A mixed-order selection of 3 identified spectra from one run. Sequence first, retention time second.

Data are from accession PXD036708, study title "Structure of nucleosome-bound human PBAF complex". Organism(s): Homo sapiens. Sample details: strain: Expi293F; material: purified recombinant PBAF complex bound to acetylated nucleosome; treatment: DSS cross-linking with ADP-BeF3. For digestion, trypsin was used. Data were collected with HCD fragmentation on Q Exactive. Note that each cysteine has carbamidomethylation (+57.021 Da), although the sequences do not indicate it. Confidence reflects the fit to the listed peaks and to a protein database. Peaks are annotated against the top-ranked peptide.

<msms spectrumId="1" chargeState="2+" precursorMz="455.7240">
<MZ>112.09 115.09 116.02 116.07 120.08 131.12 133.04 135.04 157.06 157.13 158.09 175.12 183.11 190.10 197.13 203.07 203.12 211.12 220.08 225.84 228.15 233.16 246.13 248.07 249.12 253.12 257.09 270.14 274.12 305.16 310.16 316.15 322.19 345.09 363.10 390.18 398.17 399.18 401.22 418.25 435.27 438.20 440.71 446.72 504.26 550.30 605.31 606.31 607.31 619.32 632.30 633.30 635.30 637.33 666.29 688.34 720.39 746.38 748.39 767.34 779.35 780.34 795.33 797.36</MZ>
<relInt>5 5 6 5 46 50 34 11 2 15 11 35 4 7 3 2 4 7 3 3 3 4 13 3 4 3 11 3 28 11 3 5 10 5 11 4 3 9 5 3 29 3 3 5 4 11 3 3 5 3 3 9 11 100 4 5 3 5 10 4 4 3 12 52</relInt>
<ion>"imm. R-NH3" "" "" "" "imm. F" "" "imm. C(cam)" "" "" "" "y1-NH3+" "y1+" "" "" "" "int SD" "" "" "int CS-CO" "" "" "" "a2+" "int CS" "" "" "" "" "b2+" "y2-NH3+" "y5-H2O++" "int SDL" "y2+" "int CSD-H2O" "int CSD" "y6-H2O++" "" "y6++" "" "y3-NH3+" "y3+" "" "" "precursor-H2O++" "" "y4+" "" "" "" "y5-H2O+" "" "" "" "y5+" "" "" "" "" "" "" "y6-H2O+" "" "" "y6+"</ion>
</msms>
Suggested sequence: LCSDLFR
Chance of being right: 99%
Other possibilities: none found
RT (min): 62.0

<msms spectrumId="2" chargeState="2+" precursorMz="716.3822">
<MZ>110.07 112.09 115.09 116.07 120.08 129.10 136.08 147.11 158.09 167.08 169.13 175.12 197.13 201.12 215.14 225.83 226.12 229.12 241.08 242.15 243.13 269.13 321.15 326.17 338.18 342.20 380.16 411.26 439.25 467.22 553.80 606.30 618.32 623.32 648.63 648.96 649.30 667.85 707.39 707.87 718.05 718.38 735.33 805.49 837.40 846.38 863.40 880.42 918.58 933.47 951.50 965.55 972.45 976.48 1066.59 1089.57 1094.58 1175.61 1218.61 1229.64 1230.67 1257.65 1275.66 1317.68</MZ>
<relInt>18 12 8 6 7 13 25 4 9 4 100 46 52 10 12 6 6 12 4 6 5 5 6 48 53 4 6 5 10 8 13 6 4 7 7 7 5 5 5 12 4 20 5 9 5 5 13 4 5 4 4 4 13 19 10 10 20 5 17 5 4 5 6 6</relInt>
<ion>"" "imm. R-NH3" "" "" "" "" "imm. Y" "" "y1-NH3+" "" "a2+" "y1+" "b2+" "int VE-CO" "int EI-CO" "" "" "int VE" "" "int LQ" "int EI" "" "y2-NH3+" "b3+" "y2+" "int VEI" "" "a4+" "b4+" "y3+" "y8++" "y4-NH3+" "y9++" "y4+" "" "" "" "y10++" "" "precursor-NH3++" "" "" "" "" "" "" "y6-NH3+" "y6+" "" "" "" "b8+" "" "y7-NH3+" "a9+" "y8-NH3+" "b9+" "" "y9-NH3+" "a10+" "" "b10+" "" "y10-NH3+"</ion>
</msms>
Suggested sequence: PVEILQEREYR
Chance of being right: 99%
Other possibilities: none found
RT (min): 68.6

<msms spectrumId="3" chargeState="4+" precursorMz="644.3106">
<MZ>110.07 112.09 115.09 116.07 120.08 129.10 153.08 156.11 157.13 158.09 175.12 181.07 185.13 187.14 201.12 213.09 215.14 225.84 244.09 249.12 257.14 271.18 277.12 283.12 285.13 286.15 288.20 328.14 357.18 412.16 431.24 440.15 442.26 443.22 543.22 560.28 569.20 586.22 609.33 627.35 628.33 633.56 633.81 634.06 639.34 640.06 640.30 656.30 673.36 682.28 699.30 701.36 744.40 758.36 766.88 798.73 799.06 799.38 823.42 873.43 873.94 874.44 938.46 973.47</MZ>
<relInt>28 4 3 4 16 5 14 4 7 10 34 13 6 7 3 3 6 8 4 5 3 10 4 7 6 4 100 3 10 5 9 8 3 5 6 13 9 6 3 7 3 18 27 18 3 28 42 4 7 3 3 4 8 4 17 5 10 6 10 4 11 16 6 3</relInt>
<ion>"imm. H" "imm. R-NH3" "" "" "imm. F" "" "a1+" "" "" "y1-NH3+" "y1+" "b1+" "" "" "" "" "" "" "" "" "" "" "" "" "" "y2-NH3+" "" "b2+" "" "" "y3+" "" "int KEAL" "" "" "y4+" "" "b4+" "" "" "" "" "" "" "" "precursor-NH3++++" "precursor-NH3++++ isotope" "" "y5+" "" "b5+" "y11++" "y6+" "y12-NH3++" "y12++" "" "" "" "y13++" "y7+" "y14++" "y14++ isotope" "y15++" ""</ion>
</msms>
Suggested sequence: [Carbamyl]-HFEELETIMDREKEALEQQR
Chance of being right: 90%
Other possibilities: none found
RT (min): 80.6